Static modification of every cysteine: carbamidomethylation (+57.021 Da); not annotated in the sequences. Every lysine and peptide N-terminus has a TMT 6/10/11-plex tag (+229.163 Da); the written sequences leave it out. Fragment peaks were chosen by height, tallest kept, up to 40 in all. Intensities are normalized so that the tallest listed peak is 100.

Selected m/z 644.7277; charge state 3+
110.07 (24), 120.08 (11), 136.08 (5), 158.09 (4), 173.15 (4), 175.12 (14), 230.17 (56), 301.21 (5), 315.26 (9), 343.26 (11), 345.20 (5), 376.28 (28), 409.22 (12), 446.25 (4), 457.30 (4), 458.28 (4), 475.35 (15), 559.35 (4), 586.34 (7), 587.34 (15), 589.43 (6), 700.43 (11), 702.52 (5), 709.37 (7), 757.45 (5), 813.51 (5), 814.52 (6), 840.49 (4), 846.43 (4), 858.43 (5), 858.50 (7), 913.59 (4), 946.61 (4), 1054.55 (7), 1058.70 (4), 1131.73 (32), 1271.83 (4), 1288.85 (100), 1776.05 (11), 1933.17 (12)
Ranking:
1. ALVSTKWLAESIR	90%
Modified residues: only the fixed ones
Calculated mass: 1931.1610 Da
Error: +0.2 ppm
Precursor neutral mass: 1931.161 Da
Order not fixed by the main ion series: L2-K6, W7-I12
Ion assignments: {"158.09": "y1-NH3", "175.12": "y1", "230.17": "intact tag", "301.21": "b1", "1058.70": "b6"}

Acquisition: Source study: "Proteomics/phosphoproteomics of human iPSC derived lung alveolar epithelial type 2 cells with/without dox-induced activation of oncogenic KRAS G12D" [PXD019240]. Sample from Homo sapiens. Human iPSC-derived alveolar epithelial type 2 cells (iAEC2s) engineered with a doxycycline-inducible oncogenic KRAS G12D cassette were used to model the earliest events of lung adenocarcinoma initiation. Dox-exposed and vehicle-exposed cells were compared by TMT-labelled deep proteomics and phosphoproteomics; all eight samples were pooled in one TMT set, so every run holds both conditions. The sample: strain: iPSC line with NKX2-1 GFP and SFTPC tdTomato reporters; material: iPSC-derived alveolar epithelial type 2 cells; genotype: doxycycline-inducible KRAS G12D in AAVS1; extract: whole proteome; tmt mix: doxycycline vs vehicle. The protease used was trypsin. MS instrument: Q Exactive HF-X. Peaks come from MaxQuant's processed lists, in which most multiply charged fragments are given as 1+.